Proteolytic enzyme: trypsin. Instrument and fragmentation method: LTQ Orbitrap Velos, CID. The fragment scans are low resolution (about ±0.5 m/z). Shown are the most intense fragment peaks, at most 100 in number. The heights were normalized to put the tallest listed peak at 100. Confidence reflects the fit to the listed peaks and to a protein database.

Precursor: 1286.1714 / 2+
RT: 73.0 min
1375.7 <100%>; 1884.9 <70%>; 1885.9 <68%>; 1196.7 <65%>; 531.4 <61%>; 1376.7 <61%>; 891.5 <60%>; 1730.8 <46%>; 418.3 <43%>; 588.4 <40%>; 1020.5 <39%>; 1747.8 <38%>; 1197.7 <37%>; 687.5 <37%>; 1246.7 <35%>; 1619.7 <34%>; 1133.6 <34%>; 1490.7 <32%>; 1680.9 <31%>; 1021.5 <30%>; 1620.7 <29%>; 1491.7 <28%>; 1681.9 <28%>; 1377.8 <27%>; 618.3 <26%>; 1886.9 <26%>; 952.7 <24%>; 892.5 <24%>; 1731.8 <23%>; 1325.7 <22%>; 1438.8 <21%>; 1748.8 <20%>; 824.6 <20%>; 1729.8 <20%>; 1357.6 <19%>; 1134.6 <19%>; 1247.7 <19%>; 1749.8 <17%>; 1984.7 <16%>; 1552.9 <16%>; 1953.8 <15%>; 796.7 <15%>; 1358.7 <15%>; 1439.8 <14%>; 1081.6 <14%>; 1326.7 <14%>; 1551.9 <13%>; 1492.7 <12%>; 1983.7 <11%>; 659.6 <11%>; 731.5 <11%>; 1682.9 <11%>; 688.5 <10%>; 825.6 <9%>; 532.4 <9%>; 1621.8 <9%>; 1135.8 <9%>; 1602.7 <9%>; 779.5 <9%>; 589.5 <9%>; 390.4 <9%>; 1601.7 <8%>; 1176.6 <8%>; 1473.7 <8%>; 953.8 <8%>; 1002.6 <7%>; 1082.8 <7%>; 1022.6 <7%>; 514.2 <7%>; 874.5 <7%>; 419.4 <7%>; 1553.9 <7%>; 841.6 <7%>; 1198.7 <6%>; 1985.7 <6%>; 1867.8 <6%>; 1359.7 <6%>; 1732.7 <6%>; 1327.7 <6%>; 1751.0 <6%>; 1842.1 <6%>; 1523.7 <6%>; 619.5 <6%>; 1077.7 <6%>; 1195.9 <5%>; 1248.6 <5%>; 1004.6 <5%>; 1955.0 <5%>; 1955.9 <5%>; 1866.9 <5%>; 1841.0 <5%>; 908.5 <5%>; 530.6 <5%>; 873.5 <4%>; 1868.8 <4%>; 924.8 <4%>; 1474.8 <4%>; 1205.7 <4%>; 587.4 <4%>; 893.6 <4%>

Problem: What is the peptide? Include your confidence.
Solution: (+304.21)-IIGVHQEDELLEC(+57.02)LSPATSR, 99%

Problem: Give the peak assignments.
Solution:
  1375.7 y12
  1884.9 y16
  1885.9 y16 isotope
  1196.7 b8
  531.4 b2 or y5
  1376.7 y12 isotope
  891.5 y8
  1730.8 y15-NH3
  418.3 b1
  588.4 b3
  1020.5 y9
  1747.8 y15
  1197.7 b8 isotope
  687.5 b4
  1246.7 y11
  1619.7 y14
  1133.6 y10
  1490.7 y13
  1680.9 b12
  1021.5 y9 isotope
  1620.7 y14 isotope
  1491.7 y13 isotope
  1681.9 b12 isotope
  618.3 y6
  952.7 b6
  892.5 y8 isotope
  1731.8 y15-NH3 isotope
  1325.7 b9
  1438.8 b10
  1748.8 y15 isotope
  824.6 b5
  1729.8 y15-H2O
  1357.6 y12-H2O
  1134.6 y10 isotope
  1247.7 y11 isotope
  1439.8 b10 isotope
  1081.6 b7
  1326.7 b9 isotope
  1551.9 b11
  659.6 a4
  731.5 y7
  825.6 b5 isotope
  1602.7 y14-NH3
  589.5 b3 isotope
  390.4 a1
  1601.7 y14-H2O
  1473.7 y13-NH3
  953.8 b6 isotope
  1002.6 y9-H2O
  514.2 y5-NH3
  419.4 b1 isotope
  1867.8 y16-NH3
  1842.1 b13 isotope
  619.5 y6 isotope
  1077.7 y19^2+
  1866.9 y16-H2O
  1841.0 b13
  873.5 y8-H2O
  1868.8 y16-NH3 isotope
  1474.8 y13-NH3 isotope